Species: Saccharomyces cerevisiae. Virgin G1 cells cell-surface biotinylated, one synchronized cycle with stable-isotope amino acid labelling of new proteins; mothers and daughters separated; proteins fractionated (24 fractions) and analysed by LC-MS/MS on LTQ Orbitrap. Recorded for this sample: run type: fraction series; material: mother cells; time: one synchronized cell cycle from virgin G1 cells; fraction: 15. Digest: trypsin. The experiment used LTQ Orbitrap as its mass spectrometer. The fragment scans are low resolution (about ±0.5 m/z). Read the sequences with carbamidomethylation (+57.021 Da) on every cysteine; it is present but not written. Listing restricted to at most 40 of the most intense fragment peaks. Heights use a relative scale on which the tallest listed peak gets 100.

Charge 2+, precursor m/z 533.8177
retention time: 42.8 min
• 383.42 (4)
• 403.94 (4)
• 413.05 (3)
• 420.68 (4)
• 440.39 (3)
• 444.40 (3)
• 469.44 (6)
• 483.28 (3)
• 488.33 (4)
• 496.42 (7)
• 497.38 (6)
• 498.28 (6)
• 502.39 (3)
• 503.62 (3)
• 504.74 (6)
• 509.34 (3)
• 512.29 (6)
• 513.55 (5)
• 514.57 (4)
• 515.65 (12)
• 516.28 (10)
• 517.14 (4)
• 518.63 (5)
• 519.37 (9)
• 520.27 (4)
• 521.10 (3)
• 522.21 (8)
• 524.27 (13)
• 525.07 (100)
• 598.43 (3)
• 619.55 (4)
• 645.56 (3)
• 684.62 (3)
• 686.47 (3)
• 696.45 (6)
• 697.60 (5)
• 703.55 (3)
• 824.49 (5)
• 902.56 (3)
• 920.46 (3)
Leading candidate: EIQSLIHVK
ID confidence: confident, 99%
Chemical formula: C48H83N13O14
Monoisotopic mass: 1065.6182 Da
Precursor mass error: +2.4 ppm
Bonds covered: 4 of 8
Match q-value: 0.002
Source protein: Transcription initiation factor IIB (SUA7, P29055)
Location: 191-199
Observed mass: 1065.621 Da
Fragment assignments:
383.42 y3
496.42 y4
696.45 y6
824.49 y7
440.39 b4-H2O
902.56 b8-H2O
525.07 precursor-H2O^2